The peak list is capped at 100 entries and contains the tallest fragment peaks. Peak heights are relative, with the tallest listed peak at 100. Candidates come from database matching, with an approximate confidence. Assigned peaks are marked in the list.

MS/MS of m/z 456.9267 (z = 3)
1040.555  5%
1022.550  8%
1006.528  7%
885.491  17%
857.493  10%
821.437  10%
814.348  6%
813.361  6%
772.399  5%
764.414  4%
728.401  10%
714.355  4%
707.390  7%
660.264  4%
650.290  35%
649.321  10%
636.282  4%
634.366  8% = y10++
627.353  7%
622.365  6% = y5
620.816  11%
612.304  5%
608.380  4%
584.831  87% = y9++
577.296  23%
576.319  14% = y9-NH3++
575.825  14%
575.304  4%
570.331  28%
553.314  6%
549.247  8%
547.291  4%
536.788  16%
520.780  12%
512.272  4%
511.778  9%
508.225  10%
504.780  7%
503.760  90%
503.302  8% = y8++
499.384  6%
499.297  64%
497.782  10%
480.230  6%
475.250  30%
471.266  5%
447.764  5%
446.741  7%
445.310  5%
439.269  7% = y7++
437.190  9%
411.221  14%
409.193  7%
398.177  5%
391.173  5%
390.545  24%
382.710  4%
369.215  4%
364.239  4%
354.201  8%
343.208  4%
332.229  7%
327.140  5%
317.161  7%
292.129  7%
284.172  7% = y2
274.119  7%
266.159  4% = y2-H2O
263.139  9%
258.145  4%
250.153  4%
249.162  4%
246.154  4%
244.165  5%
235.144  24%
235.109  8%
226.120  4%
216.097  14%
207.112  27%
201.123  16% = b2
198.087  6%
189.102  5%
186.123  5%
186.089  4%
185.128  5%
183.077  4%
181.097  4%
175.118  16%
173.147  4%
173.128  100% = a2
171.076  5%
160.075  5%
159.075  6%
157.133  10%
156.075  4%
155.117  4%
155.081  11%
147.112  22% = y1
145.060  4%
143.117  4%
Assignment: TVYQVRPQLHK (prob. 99%)
Modified residues: none
Monoisotopic mass: 1367.7674 Da
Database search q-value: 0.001
Measured neutral mass: 1367.758 Da
Residues the ladder does not order: V5-R6, P7-L9

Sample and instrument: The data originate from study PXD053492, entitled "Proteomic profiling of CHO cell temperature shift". In terms of species, the sample is from Cricetulus griseus. Recorded for this sample: strain: CHO-K1 (monoclonal antibody producing); material: cells; medium: SFM-II; treatment: temperature shift to 31 °C. Digestion of the proteins employed trypsin. Instrument: Orbitrap Eclipse (fragmentation by HCD).